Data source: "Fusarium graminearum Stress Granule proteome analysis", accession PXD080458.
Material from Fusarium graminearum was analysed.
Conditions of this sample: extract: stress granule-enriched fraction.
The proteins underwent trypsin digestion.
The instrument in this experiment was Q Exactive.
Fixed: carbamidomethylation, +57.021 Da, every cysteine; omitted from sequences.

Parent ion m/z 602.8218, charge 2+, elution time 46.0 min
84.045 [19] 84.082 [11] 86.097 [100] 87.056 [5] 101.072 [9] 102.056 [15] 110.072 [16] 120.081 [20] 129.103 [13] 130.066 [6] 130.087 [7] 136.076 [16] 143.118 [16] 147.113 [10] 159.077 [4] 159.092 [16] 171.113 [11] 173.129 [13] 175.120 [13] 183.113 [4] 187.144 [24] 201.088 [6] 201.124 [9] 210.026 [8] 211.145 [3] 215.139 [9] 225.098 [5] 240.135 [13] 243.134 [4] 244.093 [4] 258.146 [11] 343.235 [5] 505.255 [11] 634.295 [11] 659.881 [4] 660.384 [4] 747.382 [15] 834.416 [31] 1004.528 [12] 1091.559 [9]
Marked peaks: y1 +R at 175.120 | y4 +GLC at 505.255 | y5 +E at 634.295 | y6 +L at 747.382 | y7 +S at 834.416 | y9 +GL at 1004.528 | y10 +S at 1091.559 | b2 +LS at 201.124 | b3 +G at 258.146 | b2-H2O at 183.113 | b3-H2O at 240.135 | a2 at 173.129 | GL-CO internal at 143.118 | GL internal at 171.113 | LE-CO internal at 215.139 | LE internal at 243.134 | Imm-E-H2O at 84.045 | Imm-L/I at 86.097 | Imm-E at 102.056
Top hit: LSGLSLEGLCR [confident]
Mods: only the fixed ones; Calculated mass: 1203.6282 Da; Precursor mass error: +0.7 ppm; Intensity explained: 63%; Backbone bonds with an ion: 8 of 10; Organism: Gibberella zeae; Observed mass: 1203.629 Da